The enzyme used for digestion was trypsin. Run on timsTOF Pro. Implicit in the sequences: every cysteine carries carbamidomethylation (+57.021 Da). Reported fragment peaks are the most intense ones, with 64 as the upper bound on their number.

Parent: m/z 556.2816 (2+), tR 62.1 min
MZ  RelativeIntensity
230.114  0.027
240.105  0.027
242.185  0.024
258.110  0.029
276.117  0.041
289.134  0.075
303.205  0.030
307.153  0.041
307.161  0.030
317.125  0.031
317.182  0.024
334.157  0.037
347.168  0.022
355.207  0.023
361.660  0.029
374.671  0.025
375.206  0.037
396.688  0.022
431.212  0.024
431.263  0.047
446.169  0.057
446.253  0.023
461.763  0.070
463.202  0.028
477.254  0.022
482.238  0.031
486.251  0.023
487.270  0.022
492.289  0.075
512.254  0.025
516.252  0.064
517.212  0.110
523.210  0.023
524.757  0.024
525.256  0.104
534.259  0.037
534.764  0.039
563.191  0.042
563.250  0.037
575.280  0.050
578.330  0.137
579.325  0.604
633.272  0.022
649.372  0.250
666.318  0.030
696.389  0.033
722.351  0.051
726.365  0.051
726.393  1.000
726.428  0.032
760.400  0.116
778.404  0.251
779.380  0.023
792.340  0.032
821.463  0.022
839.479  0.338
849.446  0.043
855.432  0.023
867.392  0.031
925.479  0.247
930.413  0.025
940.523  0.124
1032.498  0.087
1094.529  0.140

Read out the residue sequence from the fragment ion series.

The neutral mass of the precursor (m/z 556.2816, 2+) is 1110.549 Da.

Beginning at water plus a proton (19.018), read the y ions from the C-terminus:
y ion 303.205: +284.187 = possibly K + R
y ion 431.263: +128.058 = Q
y ion 578.330: +147.067 = F
y ion 649.372: +71.042 = A
y ion 778.404: +129.032 = E
y ion 925.479: +147.075 = F
The last y ion falls 186.08 short of MH+, which corresponds to W

Stepping through the b ions from the N-terminus, beginning from a proton (1.007):
b2 334.157: +333.150 = possibly F + W
b3 463.202: +129.045 = E

What the steps support is WFEAFQ{284.187}; they leave the rest open.

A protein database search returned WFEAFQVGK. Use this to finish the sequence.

284.187 Da is VGK, whose residues add up to 284.185.
Peptide mass: 1110.550 Da (calculated).

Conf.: secure
What each peak is: 303.205 [y3]; 334.157 [b2]; 375.206 [internal FQV]; 431.263 [y4]; 463.202 [b3]; 578.330 [y5]; 649.372 [y6]; 760.400 [y7-H2O]; 778.404 [y7]; 792.340 [b6-NH3]; 925.479 [y8]